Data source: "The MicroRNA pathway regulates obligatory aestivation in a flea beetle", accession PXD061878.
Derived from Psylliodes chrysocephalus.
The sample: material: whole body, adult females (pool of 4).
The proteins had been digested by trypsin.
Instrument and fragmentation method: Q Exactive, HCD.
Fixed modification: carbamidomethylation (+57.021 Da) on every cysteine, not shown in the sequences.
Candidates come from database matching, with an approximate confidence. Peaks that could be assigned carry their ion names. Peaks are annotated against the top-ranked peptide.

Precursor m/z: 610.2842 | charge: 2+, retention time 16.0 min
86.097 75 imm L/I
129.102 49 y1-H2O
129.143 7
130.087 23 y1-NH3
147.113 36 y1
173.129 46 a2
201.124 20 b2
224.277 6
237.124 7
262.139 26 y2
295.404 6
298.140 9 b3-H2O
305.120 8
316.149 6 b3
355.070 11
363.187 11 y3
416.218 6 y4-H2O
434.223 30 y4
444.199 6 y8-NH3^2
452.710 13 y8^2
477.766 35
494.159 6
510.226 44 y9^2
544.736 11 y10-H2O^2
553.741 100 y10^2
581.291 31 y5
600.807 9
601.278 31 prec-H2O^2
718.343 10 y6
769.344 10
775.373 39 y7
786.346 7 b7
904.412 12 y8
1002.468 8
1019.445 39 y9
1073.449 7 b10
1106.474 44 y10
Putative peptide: LSDEGHFATDK (confidence 99%)
PTMs: none; Monoisotopic mass: 1218.5517 Da; Error: +1.8 ppm; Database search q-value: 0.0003; Protein match: Spectrin beta chain (PSYICH_LOCUS1264, A0A9P0CIG6); Protein positions: 1234-1244; Residues the ladder does not order: none